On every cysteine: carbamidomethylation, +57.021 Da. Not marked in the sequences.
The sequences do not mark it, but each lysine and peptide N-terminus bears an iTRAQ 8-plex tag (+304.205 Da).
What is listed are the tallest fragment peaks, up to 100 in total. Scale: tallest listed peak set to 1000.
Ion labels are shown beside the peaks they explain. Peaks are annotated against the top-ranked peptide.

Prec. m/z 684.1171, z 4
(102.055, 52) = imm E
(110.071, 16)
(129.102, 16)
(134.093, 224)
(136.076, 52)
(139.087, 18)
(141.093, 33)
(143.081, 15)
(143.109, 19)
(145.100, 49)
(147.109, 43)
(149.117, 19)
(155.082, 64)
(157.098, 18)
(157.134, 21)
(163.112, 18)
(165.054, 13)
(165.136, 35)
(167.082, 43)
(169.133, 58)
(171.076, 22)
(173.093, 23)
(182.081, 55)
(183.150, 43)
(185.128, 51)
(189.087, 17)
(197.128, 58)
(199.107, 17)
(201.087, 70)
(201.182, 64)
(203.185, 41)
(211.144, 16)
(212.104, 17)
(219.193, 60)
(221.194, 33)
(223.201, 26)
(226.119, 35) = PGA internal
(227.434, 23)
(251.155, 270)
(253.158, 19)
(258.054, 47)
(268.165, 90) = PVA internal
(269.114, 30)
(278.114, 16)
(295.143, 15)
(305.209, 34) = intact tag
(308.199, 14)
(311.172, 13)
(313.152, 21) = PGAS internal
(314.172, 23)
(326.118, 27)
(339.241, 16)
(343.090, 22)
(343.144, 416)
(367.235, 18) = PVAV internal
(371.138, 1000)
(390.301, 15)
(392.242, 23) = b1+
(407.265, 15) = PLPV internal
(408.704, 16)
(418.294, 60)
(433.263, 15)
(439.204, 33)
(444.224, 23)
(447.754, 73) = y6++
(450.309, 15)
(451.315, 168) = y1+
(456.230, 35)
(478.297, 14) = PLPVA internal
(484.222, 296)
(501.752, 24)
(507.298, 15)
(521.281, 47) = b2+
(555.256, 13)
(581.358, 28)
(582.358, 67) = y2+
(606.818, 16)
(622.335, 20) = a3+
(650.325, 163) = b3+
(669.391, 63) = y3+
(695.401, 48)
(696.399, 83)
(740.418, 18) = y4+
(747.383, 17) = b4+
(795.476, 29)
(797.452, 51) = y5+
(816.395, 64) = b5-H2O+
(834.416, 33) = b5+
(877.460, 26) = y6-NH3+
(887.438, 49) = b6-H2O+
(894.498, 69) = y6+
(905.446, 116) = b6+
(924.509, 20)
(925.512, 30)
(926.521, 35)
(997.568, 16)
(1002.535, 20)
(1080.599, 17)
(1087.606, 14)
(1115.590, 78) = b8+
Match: SEEPSAPLPVAVGTAEPGASMK
Match confidence: 99%
PTMs: only the fixed ones | Monoisotopic mass: 2732.4516 Da | Intensity explained: 25% | Bonds covered: 13 of 21 | Measured neutral mass: 2732.439 Da | Order taken from the database: P7-L8, P9-E16

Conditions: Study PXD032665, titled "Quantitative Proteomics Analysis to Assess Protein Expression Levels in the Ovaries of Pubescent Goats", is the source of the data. The sample under study is from Capra hircus. Conditions of this sample: strain: Anhui white goat; material: ovary; itraq mix: prepubertal and pubertal ovaries. Enzyme used for proteolysis: trypsin. Acquired on Q Exactive HF.